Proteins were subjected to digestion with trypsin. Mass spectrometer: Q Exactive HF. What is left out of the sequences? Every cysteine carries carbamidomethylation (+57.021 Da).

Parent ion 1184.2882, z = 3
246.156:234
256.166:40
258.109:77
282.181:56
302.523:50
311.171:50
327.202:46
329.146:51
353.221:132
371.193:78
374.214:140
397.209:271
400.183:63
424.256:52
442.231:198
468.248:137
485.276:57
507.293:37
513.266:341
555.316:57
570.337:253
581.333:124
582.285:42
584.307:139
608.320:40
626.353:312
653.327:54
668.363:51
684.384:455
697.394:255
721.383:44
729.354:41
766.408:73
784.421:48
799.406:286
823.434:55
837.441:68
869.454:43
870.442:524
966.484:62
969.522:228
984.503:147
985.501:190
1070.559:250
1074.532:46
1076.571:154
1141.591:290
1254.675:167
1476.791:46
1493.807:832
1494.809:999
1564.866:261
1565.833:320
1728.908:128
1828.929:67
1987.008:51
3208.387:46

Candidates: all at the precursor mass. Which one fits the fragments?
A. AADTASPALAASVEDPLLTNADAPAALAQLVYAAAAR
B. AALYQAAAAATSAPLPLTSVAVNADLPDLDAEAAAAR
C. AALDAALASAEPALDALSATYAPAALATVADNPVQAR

Result: C, AALDAALASAEPALDALSATYAPAALATVADNPVQAR.

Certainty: very high
Peak annotations: 246.156 [y2], 374.214 [y3], 570.337 [y5], 684.384 [y6], 799.406 [y7], 870.442 [y8], 969.522 [y9], 1070.559 [y10], 1141.591 [y11], 1254.675 [y12], 1493.807 [y15], 1564.866 [y16], 256.166 [b3], 371.193 [b4], 442.231 [b5], 513.266 [b6], 626.353 [b7], 697.394 [b8], 784.421 [b9], 984.503 [b11], 1987.008 [b21], 1476.791 [y15-NH3], 985.501 [y20-NH3++], 766.408 [b9-H2O], 837.441 [b10-H2O], 966.484 [b11-H2O], 485.276 [a6], 258.109 [internal-DAA], 282.181 [internal-PAL], 311.171 [internal-NPV], 327.202 [internal-AALA], 353.221 [internal-PAAL], 397.209 [internal-PALD], 400.183 [internal-VADN], 424.256 [internal-PAALA], 468.248 [internal-PALDA], 581.333 [internal-PALDAL], 1494.809 [y15 M+1]